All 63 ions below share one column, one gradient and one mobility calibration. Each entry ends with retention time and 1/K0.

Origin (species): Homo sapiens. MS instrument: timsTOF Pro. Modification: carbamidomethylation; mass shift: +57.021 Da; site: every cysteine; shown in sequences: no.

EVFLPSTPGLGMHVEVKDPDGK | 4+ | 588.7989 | 65.0 min | 0.912
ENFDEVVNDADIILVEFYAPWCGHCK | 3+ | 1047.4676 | 109.1 min | 1.176
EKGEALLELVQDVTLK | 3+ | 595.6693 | 88.4 min | 0.816
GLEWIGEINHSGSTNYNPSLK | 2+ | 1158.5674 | 64.6 min | 1.297
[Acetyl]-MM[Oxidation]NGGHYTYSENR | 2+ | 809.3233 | 17.5 min | 1.002
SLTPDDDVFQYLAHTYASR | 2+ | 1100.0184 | 85.0 min | 1.277
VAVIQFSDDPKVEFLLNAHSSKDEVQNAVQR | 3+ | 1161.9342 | 70.7 min | 1.173
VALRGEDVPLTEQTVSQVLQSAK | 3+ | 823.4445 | 75.3 min | 1.000
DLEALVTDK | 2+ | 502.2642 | 54.7 min | 0.868
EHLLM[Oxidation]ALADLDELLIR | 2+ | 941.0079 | 104.6 min | 1.166
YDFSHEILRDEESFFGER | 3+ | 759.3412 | 82.4 min | 0.932
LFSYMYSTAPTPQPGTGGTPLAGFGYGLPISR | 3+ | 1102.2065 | 98.1 min | 1.082
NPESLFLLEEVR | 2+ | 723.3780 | 79.3 min | 1.011
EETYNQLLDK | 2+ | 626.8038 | 43.3 min | 0.944
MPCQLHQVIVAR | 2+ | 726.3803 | 40.6 min | 1.026
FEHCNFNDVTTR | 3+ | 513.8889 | 32.9 min | 0.784
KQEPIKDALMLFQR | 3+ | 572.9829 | 63.0 min | 0.869
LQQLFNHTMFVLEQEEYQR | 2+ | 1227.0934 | 75.6 min | 1.305
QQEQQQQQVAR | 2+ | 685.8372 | 4.7 min | 0.925
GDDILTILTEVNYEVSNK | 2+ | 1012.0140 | 104.0 min | 1.182
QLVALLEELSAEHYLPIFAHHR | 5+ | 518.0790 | 95.2 min | 0.812
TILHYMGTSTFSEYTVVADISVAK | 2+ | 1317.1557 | 84.0 min | 1.358
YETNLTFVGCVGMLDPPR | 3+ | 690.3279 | 83.1 min | 0.950
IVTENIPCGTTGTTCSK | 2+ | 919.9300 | 38.9 min | 1.099
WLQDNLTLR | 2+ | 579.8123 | 59.2 min | 0.912
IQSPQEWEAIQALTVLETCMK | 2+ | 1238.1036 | 103.6 min | 1.311
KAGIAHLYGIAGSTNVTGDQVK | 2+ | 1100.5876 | 45.5 min | 1.230
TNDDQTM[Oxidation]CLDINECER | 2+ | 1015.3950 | 39.8 min | 1.124
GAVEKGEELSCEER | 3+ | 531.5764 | 25.4 min | 0.848
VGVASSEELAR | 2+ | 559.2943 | 32.4 min | 0.887
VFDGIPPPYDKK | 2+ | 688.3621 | 43.6 min | 0.986
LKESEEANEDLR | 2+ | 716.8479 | 23.0 min | 0.997
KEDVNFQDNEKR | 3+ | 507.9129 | 17.2 min | 0.798
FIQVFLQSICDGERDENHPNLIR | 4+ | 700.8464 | 76.8 min | 0.951
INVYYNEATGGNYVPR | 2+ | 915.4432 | 54.0 min | 1.107
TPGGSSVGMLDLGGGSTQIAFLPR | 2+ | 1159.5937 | 89.2 min | 1.268
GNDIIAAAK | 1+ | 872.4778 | 28.1 min | 1.213
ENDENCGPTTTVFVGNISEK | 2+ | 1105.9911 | 56.7 min | 1.201
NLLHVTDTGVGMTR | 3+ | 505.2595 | 47.6 min | 0.788
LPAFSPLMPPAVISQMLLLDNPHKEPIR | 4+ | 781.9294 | 103.5 min | 0.992
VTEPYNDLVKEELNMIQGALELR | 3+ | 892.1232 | 107.2 min | 0.983
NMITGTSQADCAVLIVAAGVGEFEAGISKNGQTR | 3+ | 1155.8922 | 103.4 min | 1.336
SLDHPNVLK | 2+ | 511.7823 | 28.1 min | 0.870
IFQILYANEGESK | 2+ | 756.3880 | 62.3 min | 1.047
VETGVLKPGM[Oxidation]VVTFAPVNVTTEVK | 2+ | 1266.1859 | 72.9 min | 1.348
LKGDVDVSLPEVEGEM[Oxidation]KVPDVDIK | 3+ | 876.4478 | 64.8 min | 1.007
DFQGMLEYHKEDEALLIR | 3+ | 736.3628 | 69.6 min | 0.965
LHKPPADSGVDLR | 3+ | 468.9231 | 24.7 min | 0.814
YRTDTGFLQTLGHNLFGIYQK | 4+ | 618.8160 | 86.4 min | 0.858
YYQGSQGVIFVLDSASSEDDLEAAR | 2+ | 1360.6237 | 85.1 min | 1.342
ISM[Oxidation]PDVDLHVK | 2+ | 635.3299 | 41.0 min | 0.982
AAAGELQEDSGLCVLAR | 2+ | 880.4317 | 59.5 min | 1.107
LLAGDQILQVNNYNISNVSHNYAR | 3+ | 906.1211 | 71.3 min | 1.054
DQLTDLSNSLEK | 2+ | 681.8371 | 58.2 min | 0.987
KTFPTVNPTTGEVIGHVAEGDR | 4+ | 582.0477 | 51.3 min | 0.867
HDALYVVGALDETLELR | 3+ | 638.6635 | 88.1 min | 0.852
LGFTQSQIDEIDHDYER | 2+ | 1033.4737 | 60.2 min | 1.229
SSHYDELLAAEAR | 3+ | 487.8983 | 41.9 min | 0.796
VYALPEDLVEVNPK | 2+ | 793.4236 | 71.2 min | 1.069
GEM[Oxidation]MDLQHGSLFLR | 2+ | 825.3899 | 57.7 min | 1.080
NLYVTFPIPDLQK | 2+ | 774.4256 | 86.5 min | 1.067
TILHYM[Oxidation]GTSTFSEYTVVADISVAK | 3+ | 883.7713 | 77.9 min | 1.042
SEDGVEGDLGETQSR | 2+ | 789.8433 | 33.6 min | 0.993